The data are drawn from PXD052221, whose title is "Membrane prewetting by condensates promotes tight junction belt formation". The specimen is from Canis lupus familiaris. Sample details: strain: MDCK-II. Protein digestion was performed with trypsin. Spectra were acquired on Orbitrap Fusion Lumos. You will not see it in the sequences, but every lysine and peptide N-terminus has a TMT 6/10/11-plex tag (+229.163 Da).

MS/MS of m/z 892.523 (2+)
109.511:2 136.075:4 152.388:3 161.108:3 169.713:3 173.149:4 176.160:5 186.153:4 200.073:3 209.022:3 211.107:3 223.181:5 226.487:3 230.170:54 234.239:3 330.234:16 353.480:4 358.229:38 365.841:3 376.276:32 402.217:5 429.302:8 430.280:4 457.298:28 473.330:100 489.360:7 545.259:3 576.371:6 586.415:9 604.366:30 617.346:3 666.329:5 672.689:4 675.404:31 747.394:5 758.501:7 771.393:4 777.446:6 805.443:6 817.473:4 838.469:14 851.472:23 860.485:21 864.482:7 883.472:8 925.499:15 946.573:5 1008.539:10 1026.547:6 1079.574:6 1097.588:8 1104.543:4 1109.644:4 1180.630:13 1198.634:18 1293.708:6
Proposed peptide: QVFAYSTATIPK - confident, 99%
Calculated mass: 1783.0286 Da; Intensity explained: 74%; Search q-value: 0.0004; Taxon: Canis lupus
Annotated peaks:
y1	376.28
y2	473.33
y3	586.42
y5	758.50
y6(2+)	430.28
y7	946.57
y8	1109.64
b1	358.23
b2	457.30
b3	604.37
b4	675.40
b5	838.47
b6	925.50
b7	1026.55
b8	1097.59
b9	1198.63
b7-H2O	1008.54
b8-H2O	1079.57
b9-H2O	1180.63
b10-H2O	1293.71
a1	330.23
a2	429.30
a3	576.37
imm Y	136.08
cleaved tag	230.17